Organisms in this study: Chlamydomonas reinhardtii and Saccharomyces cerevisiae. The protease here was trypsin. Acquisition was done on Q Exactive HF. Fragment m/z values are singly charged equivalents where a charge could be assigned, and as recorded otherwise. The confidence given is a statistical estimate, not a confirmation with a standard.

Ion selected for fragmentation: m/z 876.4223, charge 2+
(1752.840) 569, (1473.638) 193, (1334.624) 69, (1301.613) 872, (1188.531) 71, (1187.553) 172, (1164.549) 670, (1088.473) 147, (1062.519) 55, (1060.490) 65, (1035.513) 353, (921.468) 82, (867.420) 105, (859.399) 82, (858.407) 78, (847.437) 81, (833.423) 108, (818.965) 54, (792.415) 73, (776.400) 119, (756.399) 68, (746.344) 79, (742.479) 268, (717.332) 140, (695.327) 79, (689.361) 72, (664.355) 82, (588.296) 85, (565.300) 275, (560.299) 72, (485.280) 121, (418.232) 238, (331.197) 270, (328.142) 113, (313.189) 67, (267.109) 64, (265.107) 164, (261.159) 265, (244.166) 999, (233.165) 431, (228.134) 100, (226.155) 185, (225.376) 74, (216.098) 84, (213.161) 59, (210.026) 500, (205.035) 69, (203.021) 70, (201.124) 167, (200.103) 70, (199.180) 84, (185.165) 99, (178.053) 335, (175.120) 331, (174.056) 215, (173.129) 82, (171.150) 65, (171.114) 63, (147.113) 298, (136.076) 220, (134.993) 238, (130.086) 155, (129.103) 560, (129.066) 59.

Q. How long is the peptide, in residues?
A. Residues: 14.

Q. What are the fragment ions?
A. 147.113 -> y1 +K; 244.166 -> y2 +P; 331.197 -> y3 +S; 418.232 -> y4 +S; 565.300 -> y5 +F; 664.355 -> y6 +V; 792.415 -> y7 +Q; 921.468 -> y8 +E; 1035.513 -> y9 +N; 1164.549 -> y10 +E; 1301.613 -> y11 +H; 746.344 -> y12^2 +W(kyn); 261.159 -> b2 +FL; 588.296 -> b4 +W(kyn)H; 717.332 -> b5 +E; 1088.473 -> b8 +NEQ; 1187.553 -> b9 +V; 1334.624 -> b10 +F; 129.103 -> y1-H2O; 130.086 -> y1-NH3; 226.155 -> y2-H2O; 313.189 -> y3-H2O; 233.165 -> a2; 560.299 -> a4; 1060.490 -> a8; 867.420 -> precursor-H2O^2; 228.134 -> QV internal; 267.109 -> HE internal; 328.142 -> W(kyn)H internal

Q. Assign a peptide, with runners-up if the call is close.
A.
- FLW(kyn)HENEQVFSSPK: very likely

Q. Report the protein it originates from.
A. Endoplasmic reticulum transmembrane helix translocase (SPF1, P39986, Saccharomyces cerevisiae), residues 135 to 148.

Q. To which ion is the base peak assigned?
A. mz=244.166; ion=y2; description=the last 2 residues (PK), charge 1+